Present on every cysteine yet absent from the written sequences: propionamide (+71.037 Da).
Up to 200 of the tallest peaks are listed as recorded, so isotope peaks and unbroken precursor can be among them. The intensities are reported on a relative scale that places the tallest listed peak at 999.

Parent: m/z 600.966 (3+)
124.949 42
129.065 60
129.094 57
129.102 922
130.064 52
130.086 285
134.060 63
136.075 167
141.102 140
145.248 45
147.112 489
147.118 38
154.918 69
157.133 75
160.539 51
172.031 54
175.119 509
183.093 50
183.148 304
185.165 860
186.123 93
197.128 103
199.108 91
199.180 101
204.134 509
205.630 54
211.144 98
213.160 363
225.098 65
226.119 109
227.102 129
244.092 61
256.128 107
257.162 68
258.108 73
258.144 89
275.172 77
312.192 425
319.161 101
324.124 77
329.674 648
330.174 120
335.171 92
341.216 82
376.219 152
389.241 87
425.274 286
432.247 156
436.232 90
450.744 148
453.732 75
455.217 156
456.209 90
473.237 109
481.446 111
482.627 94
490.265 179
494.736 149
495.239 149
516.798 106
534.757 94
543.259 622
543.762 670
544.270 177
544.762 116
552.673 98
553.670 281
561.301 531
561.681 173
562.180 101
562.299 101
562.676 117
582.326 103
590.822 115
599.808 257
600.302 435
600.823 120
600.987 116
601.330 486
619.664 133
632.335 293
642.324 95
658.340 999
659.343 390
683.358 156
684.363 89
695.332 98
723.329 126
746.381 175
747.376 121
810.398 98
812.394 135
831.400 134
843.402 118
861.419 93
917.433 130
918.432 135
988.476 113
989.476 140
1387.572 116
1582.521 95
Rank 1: no peptide assigned

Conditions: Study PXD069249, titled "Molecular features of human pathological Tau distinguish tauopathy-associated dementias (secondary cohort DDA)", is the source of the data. Taxon: Homo sapiens. Experimental condition: material: brain tissue, Brodmann area 39; extract: sarkosyl-insoluble fraction; clinical group: corticobasal degeneration. Proteins were subjected to digestion with trypsin. The instrument was Q Exactive HF, and the fragmentation method was HCD.